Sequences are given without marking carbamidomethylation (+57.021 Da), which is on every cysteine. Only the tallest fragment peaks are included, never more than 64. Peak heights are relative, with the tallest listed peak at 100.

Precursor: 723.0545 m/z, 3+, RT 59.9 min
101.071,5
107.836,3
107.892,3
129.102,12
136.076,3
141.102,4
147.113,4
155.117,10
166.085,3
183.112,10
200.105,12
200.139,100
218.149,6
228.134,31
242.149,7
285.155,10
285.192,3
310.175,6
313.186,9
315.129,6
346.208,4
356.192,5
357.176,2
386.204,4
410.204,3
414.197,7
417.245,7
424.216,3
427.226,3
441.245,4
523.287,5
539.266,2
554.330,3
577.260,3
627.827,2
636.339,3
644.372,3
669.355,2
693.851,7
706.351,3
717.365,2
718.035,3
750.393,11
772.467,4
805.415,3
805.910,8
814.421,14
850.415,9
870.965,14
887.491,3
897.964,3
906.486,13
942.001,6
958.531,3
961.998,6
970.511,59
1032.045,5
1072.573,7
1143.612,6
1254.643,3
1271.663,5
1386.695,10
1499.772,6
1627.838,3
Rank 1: NIGAALQIDQANADKNIAQAK (prob. 99%)
Modified residues: none
Calculated monoisotopic mass: 2166.1393 Da
Precursor error: +1.1 ppm
Bonds covered: 18 of 20
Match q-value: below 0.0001
Precursor neutral mass: 2166.142 Da
Explained peaks:
101.071,5 [Imm-Q]
107.836,3 [unknown]
107.892,3 [unknown]
129.102,12 [y1-H2O]
136.076,3 [unknown]
141.102,4 [unknown]
147.113,4 [y1]
155.117,10 [unknown]
166.085,3 [unknown]
183.112,10 [unknown]
200.105,12 [internal QA]
200.139,100 [a2]
218.149,6 [y2]
228.134,31 [b2]
242.149,7 [internal LQ]
285.155,10 [b3]
285.192,3 [unknown]
310.175,6 [unknown]
313.186,9 [internal ALQ]
315.129,6 [internal DQA]
346.208,4 [y3]
356.192,5 [b4]
357.176,2 [internal QID]
386.204,4 [unknown]
410.204,3 [b5-NH3]
414.197,7 [unknown]
417.245,7 [y4]
424.216,3 [unknown]
427.226,3 [b5]
441.245,4 [unknown]
523.287,5 [b6-NH3]
539.266,2 [unknown]
554.330,3 [unknown]
577.260,3 [unknown]
627.827,2 [y12-NH3 2+]
636.339,3 [y12 2+]
644.372,3 [y6]
669.355,2 [unknown]
693.851,7 [y13 2+]
706.351,3 [unknown]
717.365,2 [unknown]
718.035,3 [unknown]
750.393,11 [y14 2+]
772.467,4 [y7]
805.415,3 [y15-H2O 2+]
805.910,8 [y15-NH3 2+]
814.421,14 [y15 2+]
850.415,9 [unknown]
870.965,14 [y16 2+]
887.491,3 [y8]
897.964,3 [y17-NH3 2+]
906.486,13 [y17 2+]
942.001,6 [y18 2+]
958.531,3 [y9]
961.998,6 [y19-NH3 2+]
970.511,59 [y19 2+]
1032.045,5 [unknown]
1072.573,7 [y10]
1143.612,6 [y11]
1254.643,3 [y12-NH3]
1271.663,5 [y12]
1386.695,10 [y13]
1499.772,6 [y14]
1627.838,3 [y15]

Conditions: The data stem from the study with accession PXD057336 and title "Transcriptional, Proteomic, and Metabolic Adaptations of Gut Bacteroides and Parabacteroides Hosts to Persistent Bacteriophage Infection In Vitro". The peptides come from proteins digested with trypsin. Spectra were acquired by HCD fragmentation; the instrument was Orbitrap Exploris 480.